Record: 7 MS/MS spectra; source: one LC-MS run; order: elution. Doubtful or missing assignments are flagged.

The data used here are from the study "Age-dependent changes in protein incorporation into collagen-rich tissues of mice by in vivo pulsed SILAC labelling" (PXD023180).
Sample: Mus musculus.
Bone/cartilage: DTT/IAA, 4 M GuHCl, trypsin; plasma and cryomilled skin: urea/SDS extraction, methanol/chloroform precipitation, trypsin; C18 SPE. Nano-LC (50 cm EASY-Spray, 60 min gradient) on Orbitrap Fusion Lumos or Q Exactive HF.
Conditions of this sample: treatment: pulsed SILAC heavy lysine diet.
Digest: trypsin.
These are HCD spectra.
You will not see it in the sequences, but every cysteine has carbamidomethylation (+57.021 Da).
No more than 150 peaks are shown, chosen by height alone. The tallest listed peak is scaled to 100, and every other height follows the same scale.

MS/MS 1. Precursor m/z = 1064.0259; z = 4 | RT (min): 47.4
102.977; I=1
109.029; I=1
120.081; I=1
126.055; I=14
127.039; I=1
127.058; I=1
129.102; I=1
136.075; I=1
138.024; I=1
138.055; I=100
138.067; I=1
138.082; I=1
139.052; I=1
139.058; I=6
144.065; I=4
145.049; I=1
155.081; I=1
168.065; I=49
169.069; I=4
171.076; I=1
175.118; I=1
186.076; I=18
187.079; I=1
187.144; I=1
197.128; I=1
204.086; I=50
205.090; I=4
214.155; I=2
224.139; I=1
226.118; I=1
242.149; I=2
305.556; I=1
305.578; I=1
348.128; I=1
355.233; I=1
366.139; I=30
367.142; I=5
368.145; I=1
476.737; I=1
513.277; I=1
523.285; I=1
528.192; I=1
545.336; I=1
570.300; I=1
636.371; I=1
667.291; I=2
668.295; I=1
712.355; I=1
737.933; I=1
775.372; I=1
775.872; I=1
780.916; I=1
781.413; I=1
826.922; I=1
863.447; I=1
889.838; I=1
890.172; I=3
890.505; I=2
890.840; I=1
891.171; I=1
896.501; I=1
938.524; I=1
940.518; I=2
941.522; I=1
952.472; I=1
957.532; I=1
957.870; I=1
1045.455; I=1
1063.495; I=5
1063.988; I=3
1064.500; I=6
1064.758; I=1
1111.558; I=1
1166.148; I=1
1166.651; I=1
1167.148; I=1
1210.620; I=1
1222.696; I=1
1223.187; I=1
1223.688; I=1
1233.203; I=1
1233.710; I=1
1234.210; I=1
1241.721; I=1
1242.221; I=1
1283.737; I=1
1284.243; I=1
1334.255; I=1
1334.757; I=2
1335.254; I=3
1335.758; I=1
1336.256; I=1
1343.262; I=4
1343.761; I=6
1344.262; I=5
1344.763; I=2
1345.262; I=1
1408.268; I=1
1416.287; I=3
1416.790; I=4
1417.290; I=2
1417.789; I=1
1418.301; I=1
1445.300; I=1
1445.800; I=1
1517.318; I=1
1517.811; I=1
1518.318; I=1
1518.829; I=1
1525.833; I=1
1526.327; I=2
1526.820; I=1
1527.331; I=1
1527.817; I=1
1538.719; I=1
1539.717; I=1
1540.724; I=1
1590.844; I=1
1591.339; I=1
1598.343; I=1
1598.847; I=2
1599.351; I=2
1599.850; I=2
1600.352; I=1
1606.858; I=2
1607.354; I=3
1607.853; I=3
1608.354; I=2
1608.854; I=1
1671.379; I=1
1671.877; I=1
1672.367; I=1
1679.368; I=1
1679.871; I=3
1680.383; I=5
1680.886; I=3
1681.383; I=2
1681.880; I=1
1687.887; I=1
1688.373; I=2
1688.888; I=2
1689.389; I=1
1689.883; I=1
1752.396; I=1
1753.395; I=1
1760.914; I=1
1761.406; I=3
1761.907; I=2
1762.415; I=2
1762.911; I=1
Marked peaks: none
ID: not identified
Observed mass: 4252.074 Da

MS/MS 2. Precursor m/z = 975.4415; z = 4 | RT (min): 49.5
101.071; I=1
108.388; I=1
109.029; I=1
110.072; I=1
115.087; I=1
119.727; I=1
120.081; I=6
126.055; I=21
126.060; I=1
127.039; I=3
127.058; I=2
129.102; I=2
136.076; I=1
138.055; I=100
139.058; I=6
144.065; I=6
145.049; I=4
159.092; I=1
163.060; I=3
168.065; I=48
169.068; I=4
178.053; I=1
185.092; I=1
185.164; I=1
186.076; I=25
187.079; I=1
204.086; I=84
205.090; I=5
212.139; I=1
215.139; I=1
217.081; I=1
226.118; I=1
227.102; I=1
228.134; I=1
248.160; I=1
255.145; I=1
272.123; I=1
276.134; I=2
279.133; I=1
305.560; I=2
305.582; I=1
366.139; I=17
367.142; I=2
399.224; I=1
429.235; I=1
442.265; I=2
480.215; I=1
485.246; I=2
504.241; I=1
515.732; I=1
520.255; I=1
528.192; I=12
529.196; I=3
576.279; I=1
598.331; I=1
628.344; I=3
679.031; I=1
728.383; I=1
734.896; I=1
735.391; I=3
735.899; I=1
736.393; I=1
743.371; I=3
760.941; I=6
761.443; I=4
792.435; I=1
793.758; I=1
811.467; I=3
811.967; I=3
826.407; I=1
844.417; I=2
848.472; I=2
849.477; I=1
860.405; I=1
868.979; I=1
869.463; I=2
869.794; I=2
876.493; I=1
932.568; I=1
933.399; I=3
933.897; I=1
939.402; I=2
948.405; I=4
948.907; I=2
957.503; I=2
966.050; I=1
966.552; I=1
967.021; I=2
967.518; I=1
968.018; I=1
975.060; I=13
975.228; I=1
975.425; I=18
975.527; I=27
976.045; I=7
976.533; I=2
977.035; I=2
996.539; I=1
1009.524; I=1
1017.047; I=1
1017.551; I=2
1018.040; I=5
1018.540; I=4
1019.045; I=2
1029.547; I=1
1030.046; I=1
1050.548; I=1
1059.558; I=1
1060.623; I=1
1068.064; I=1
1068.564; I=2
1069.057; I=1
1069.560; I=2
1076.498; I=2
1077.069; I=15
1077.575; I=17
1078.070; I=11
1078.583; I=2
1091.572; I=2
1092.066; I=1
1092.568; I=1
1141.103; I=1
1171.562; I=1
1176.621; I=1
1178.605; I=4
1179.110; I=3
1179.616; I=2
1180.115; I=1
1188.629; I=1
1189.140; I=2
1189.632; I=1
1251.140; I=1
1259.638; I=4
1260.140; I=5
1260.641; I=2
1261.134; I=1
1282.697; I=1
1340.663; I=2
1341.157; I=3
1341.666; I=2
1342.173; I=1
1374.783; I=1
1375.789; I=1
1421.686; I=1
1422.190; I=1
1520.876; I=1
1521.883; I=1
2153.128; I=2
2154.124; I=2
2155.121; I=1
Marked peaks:
mz,ion
485.246,y4
598.331,y5
735.391,y6
848.472,y7
129.102,y1-H2O
138.055,HexNAc fragment oxonium
144.065,HexNAc fragment oxonium
168.065,HexNAc-2H2O oxonium
186.076,HexNAc-H2O oxonium
204.086,HexNAc oxonium
366.139,HexHexNAc oxonium
528.192,Hex2HexNAc oxonium
1077.069,Y1^2+
1178.605,Y2^2+
1259.638,Y3^2+
1340.663,Y4^2+
1421.686,Y5^2+
2153.128,Y1
228.134,NI internal
120.081,Imm-F
139.058,HexNAc fragment oxonium iso1
169.068,HexNAc-2H2O oxonium iso1
187.079,HexNAc-H2O oxonium iso1
205.090,HexNAc oxonium iso1
367.142,HexHexNAc oxonium iso1
529.196,Hex2HexNAc oxonium iso1
736.393,y6 iso1
849.477,y7 iso1
1077.575,Y1^2+ iso1
1078.070,Y1^2+ iso2
1179.110,Y2^2+ iso1
1179.616,Y2^2+ iso2
1180.115,Y2^2+ iso3
1260.140,Y3^2+ iso1
1260.641,Y3^2+ iso2
1261.134,Y3^2+ iso3
1341.157,Y4^2+ iso1
1341.666,Y4^2+ iso2
1342.173,Y4^2+ iso3
1422.190,Y5^2+ iso1
2154.124,Y1 iso1
2155.121,Y1 iso2
ID: NSFN(HexNAc4Hex7)ISNLLVLHLSHNK isolated at M+2, probability 90%
Modifications: an N-glycan of composition HexNAc4Hex7 on N4
Calculated mass: 3895.7356 Da
Backbone bonds with an ion: 4 of 16
Observed mass: 3897.737 Da (M+2 peak)

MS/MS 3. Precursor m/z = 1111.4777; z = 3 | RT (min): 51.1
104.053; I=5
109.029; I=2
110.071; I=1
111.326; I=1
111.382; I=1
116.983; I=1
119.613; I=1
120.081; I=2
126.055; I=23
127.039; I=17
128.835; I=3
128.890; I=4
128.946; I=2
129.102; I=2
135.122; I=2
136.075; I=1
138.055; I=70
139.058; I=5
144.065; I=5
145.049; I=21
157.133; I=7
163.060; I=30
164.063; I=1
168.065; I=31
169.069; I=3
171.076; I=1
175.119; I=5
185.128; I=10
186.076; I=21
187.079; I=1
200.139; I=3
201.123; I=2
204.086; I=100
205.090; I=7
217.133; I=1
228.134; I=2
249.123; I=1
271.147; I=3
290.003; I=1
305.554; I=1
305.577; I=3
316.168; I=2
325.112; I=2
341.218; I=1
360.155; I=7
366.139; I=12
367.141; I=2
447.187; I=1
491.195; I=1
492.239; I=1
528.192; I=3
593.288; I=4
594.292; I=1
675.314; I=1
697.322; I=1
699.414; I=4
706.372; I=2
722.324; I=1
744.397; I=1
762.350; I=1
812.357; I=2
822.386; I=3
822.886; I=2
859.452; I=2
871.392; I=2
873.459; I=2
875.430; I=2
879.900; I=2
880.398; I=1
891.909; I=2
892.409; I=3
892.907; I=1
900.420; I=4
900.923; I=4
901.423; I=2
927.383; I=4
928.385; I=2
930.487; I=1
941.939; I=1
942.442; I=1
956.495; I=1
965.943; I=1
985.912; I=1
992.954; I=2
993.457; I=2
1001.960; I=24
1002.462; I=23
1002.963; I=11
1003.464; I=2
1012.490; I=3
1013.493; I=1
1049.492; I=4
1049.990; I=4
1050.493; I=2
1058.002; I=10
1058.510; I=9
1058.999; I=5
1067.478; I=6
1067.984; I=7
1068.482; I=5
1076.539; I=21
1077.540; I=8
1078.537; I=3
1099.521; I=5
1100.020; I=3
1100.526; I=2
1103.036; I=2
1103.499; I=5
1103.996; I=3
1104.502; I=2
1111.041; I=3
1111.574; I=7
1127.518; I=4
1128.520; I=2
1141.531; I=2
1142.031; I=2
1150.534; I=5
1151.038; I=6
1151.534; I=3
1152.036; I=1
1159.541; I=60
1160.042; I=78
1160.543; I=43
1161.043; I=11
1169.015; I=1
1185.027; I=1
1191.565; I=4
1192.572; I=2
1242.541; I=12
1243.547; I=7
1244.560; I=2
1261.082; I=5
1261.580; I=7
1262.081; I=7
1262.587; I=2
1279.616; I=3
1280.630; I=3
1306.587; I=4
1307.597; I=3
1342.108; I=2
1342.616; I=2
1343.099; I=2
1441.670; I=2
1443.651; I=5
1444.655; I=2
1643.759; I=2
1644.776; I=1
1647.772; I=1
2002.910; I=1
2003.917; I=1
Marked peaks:
mz,ion
175.119,y1
873.459,y7
900.420,y15^2+
965.943,y16^2+
185.128,b2
316.168,b3
675.314,b6
762.350,b7
875.430,b8
1012.490,b9
1127.518,b10
1242.541,b11
891.909,y15-NH3^2+
157.133,a2
1099.521,a10
138.055,HexNAc fragment oxonium
144.065,HexNAc fragment oxonium
168.065,HexNAc-2H2O oxonium
186.076,HexNAc-H2O oxonium
204.086,HexNAc oxonium
366.139,HexHexNAc oxonium
528.192,Hex2HexNAc oxonium
1058.002,Y0^2+
1159.541,Y1^2+
1261.082,Y2^2+
1342.108,Y3^2+
201.123,SL internal
360.155,PFD internal
447.187,PFDS internal
491.195,MPFD internal
104.053,Imm-M
110.071,Imm-H
120.081,Imm-F
139.058,HexNAc fragment oxonium iso1
169.069,HexNAc-2H2O oxonium iso1
187.079,HexNAc-H2O oxonium iso1
205.090,HexNAc oxonium iso1
367.141,HexHexNAc oxonium iso1
892.409,y15-NH3^2+ iso1
892.907,y15-NH3^2+ iso2
900.923,y15^2+ iso1
901.423,y15^2+ iso2
1013.493,b9 iso1
1058.510,Y0^2+ iso1
1100.526,a10 iso1
1128.520,b10 iso1
1160.042,Y1^2+ iso1
1160.543,Y1^2+ iso2
1161.043,Y1^2+ iso3
1243.547,b11 iso1
1244.560,b11 iso2
1261.580,Y2^2+ iso1
1262.081,Y2^2+ iso2
1262.587,Y2^2+ iso3
1342.616,Y3^2+ iso1
ID: ALMPFDSLHDDPCLLTN(HexNAc2Hex5)R isolated at M+1, probability 90%
Modifications: an N-glycan of composition HexNAc2Hex5 on N17
Calculated mass: 3330.4154 Da
Backbone bonds with an ion: 9 of 17
Observed mass: 3331.411 Da (M+1 peak)

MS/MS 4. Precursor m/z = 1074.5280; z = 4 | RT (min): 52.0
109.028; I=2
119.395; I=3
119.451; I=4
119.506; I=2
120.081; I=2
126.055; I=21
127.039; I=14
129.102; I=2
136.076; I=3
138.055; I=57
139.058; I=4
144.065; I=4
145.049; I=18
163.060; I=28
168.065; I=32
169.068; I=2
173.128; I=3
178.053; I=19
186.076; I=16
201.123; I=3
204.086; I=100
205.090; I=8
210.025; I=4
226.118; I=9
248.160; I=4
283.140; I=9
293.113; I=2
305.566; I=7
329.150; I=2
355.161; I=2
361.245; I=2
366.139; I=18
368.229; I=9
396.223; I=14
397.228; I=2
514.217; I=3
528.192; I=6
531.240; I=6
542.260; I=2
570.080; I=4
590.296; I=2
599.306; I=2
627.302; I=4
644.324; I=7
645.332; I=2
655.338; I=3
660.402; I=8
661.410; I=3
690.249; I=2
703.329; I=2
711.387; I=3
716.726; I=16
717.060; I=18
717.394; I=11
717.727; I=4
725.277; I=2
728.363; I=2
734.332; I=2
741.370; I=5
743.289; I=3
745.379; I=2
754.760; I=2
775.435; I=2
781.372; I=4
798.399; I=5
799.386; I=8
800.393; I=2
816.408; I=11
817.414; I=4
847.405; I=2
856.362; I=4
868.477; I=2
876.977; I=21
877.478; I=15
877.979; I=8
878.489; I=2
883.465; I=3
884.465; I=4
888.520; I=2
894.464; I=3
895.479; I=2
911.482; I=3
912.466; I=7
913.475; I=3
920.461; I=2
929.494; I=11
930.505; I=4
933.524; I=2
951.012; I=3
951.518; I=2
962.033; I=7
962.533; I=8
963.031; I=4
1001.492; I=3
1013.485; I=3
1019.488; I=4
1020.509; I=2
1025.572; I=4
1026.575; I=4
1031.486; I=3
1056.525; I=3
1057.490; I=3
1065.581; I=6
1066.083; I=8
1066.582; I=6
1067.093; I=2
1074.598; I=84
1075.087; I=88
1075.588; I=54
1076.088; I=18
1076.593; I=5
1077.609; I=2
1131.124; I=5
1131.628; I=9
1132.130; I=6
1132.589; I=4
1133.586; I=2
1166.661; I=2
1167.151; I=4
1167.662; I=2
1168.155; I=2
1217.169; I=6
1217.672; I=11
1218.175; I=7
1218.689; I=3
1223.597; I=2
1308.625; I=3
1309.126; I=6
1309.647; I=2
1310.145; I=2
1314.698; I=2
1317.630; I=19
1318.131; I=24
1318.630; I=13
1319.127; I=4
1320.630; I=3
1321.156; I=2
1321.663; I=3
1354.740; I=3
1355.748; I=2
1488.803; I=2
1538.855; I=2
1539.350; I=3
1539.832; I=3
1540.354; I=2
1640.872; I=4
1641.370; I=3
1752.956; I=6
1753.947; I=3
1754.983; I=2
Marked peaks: none
ID: no confident match
Observed mass: 4294.083 Da

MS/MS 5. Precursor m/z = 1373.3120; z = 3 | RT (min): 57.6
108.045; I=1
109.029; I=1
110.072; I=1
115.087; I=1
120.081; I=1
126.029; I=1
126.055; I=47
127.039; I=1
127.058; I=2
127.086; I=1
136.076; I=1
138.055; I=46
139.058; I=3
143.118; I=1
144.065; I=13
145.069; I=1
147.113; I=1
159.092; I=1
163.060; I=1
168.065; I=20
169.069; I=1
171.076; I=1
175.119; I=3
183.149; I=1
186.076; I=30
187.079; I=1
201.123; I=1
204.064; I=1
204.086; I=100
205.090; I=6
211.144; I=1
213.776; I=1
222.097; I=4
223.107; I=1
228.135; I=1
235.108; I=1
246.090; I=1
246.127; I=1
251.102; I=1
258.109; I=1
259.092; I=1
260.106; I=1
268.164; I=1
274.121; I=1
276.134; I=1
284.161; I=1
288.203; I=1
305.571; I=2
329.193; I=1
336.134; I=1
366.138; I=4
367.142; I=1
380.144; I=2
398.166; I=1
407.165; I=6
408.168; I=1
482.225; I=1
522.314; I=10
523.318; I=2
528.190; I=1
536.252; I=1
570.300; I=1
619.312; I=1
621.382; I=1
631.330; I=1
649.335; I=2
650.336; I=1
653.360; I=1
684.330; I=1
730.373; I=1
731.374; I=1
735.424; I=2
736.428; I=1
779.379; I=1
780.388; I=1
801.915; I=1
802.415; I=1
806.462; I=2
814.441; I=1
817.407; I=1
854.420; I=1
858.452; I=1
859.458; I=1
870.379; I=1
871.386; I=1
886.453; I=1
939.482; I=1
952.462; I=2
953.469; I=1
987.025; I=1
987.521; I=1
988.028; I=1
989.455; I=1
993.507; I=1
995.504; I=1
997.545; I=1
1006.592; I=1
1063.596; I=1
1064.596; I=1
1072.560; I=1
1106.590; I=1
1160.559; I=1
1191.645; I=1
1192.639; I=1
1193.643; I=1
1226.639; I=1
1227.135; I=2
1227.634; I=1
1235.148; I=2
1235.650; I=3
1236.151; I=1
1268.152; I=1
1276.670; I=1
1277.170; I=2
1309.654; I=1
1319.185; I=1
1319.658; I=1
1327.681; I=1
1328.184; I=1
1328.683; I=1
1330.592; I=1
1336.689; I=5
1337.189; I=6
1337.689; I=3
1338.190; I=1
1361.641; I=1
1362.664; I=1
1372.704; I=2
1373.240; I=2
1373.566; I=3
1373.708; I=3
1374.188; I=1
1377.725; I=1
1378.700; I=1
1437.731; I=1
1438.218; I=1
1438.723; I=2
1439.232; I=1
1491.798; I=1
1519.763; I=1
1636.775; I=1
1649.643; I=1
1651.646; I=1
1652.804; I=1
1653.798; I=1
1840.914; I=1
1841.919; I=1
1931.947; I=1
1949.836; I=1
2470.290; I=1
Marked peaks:
mz,ion
175.119,y1
522.314,y4
621.382,y5
735.424,y6
806.462,y7
1063.596,y10
138.055,HexNAc fragment oxonium
144.065,HexNAc fragment oxonium
168.065,HexNAc-2H2O oxonium
186.076,HexNAc-H2O oxonium
204.086,HexNAc oxonium
366.138,HexHexNAc oxonium
528.190,Hex2HexNAc oxonium
1235.148,Y0^2+
1336.689,Y1^2+
201.123,LS internal
235.108,SF internal
139.058,HexNAc fragment oxonium iso1
145.069,HexNAc fragment oxonium iso1
169.069,HexNAc-2H2O oxonium iso1
187.079,HexNAc-H2O oxonium iso1
205.090,HexNAc oxonium iso1
367.142,HexHexNAc oxonium iso1
523.318,y4 iso1
736.428,y6 iso1
1064.596,y10 iso1
1235.650,Y0^2+ iso1
1236.151,Y0^2+ iso2
1337.189,Y1^2+ iso1
1337.689,Y1^2+ iso2
1338.190,Y1^2+ iso3
ID: LGLSFNSITVMENGSLANVPHLR carrying about 1648 Da of N-glycan of unsettled composition, taking the precursor as the M+1 isotope peak, probability 90%
Observed mass: 4116.914 Da

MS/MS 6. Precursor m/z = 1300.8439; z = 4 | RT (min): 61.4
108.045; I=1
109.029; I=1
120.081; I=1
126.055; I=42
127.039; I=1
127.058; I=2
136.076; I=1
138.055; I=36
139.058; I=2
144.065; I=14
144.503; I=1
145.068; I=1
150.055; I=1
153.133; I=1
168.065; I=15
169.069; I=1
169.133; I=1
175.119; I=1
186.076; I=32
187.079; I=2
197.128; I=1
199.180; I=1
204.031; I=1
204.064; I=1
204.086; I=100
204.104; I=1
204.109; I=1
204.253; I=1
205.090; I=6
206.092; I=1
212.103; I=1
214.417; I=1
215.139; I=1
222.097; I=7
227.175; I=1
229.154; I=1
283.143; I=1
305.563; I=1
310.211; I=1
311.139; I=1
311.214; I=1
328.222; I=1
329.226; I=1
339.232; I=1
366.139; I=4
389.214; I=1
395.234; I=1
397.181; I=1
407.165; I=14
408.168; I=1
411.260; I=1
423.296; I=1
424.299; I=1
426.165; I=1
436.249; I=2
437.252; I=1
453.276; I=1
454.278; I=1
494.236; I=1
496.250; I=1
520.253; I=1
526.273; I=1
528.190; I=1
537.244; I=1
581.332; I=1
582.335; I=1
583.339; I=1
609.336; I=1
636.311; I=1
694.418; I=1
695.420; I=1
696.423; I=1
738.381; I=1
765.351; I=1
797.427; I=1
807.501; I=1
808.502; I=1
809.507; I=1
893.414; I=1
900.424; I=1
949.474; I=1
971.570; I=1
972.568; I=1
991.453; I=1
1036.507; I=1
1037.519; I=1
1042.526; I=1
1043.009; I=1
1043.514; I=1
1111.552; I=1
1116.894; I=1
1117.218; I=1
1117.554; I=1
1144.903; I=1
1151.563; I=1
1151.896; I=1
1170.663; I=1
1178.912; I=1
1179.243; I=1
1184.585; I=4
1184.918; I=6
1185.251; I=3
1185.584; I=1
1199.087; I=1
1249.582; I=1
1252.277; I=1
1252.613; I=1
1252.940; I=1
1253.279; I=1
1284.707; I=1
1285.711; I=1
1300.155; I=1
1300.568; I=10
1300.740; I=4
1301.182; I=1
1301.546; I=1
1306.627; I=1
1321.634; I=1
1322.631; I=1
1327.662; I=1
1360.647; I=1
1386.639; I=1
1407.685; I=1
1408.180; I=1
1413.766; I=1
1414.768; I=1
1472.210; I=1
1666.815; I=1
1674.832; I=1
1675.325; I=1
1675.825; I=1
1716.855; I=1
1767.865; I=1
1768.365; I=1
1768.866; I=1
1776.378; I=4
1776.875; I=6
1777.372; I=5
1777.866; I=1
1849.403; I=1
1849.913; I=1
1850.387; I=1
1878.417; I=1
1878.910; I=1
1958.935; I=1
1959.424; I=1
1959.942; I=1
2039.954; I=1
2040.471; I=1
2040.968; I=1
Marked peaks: none
ID: no reliable match
Observed mass: 5199.346 Da

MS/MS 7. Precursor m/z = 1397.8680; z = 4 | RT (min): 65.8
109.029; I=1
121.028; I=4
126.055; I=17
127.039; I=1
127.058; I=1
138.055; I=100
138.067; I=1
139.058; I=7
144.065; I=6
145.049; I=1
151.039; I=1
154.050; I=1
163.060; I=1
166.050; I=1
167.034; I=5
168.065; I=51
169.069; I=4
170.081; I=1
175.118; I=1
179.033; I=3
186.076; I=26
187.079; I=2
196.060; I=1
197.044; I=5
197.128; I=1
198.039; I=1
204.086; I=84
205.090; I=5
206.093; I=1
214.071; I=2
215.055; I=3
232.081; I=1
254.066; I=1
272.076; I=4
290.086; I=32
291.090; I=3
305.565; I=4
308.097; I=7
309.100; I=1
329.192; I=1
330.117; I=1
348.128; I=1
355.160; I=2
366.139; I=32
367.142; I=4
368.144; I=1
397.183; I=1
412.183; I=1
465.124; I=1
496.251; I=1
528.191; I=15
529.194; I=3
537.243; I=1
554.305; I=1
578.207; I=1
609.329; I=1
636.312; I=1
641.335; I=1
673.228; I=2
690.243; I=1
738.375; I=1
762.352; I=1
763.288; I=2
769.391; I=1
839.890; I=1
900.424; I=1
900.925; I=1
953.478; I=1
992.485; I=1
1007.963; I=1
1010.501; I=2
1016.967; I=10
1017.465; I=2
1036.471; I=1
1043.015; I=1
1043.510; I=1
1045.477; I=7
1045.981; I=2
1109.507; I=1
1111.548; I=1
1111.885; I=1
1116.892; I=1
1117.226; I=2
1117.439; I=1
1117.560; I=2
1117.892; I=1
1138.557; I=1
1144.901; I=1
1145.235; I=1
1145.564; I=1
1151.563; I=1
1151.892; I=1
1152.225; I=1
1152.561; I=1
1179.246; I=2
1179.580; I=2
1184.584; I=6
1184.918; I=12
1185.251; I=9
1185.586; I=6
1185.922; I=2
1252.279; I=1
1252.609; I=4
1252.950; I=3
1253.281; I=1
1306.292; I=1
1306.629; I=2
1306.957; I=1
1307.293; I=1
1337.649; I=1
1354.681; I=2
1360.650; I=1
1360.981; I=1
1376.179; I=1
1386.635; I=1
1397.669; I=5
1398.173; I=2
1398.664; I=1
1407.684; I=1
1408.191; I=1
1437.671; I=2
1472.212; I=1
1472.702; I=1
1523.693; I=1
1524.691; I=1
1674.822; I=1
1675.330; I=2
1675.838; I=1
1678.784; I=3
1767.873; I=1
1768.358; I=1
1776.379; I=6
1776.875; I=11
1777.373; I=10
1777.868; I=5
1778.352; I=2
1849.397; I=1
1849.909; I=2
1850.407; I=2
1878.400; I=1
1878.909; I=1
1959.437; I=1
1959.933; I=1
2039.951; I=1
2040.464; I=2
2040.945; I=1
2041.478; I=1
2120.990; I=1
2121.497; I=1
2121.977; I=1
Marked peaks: none
ID: unidentified
Observed mass: 5587.443 Da